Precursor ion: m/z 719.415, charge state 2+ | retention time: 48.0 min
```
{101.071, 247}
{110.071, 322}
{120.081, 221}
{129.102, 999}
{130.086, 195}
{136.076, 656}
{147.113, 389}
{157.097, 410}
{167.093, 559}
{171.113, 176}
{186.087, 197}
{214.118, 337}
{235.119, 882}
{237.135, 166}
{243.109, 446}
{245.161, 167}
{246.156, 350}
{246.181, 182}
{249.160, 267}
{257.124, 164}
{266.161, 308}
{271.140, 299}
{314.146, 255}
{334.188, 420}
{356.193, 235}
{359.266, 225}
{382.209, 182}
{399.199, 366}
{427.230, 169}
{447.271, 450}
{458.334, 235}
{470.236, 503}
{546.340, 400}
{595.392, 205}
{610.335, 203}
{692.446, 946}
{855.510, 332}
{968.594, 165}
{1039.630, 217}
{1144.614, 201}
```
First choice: [Carbamyl]-LGGQALYPHVLVK (0.99)
Mods: carbamylation on the N-terminus
Formula: C67H108N18O17
Calculated monoisotopic mass: 1436.8140 Da
Matched intensity: 78%
Cleavages seen: 12 of 12
Neutral mass: 1436.815 Da
Fragment ions: 101.07 (imm. Q) | 110.07 (imm. H) | 129.10 (a1) | 130.09 (y1-NH3) | 136.08 (imm. Y) | 147.11 (y1) | 157.10 (b1) | 186.09 (internal GQ) | 214.12 (b2) | 235.12 (internal PH) | 237.14 (internal HV) | 243.11 (internal GGQ) | 246.18 (y2) | 257.12 (internal GQA) | 271.14 (b3) | 314.15 (internal GGQA) | 334.19 (internal PHV) | 359.27 (y3) | 399.20 (b4) | 447.27 (internal PHVL) | 458.33 (y4) | 470.24 (b5) | 546.34 (internal PHVLV) | 595.39 (y5) | 692.45 (y6) | 855.51 (y7) | 968.59 (y8) | 1039.63 (y9)

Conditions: This sample is of Homo sapiens origin. Sample details: clinical group: histologically normal; time: adult; material: CD4+ T cells; extract: basic reversed-phase peptide fractionation; method: basic reversed-phase fractionation, LTQ Orbitrap Velos; fraction: 13. Dissociation method: HCD.